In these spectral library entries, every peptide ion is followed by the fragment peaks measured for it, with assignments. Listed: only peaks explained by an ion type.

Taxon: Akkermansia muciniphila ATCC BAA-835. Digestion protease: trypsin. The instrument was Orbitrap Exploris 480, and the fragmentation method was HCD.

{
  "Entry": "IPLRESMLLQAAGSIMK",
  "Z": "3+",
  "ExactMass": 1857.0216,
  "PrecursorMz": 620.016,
  "x": [101.071, 104.053, 129.102, 130.086, 147.113, 183.149, 200.104, 201.124, 211.144, 242.149, 278.153, 287.135, 391.238, 394.210, 414.226, 470.768, 478.269, 527.310, 535.292, 591.338, 606.327, 677.364, 696.403, 714.359, 787.412, 788.398, 799.450, 805.424, 824.453, 827.444, 864.462, 872.976, 912.534, 918.507, 940.529, 1025.620, 1053.614],
  "relInt": [19, 9, 20, 6, 13, 6, 4, 8, 4, 10, 20, 4, 8, 15, 18, 17, 7, 4, 34, 5, 49, 79, 7, 14, 8, 40, 12, 43, 6, 92, 8, 23, 22, 19, 100, 12, 36],
  "annotation": ["Q immonium", "M immonium", "y1-H2O", "y1-NH3", "y1", "a2", "int QA", "int SI", "b2", "int LQ", "y2", "int AAGS", "y3", "y8-H2O^2", "b7^2", "b8^2", "y4", "b9^2", "y5", "b10^2", "y6", "y7", "b6", "int PLRESM", "y8-H2O", "y8-NH3", "a7", "y8", "y15^2", "b7", "y16-NH3^2", "y16^2", "a8", "y9", "b8", "a9", "b9"]
}
Certainty: confident

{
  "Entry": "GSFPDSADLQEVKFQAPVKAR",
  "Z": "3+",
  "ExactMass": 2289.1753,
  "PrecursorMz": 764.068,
  "x": [120.081, 175.119, 274.119, 570.374, 641.411, 667.027, 716.048, 757.447, 769.471, 814.958, 850.480, 893.998, 916.533, 951.507, 1000.036, 1044.642, 1143.703],
  "relInt": [81, 9, 12, 18, 11, 60, 17, 14, 11, 14, 12, 31, 22, 43, 100, 11, 9],
  "annotation": ["F immonium", "y1", "b3-H2O", "y5", "y6", "y18^3", "y19^3", "y13^2", "y7", "y14^2", "y15^2", "y16^2", "y8", "y17^2", "y18^2", "y9", "y10"]
}
Certainty: confident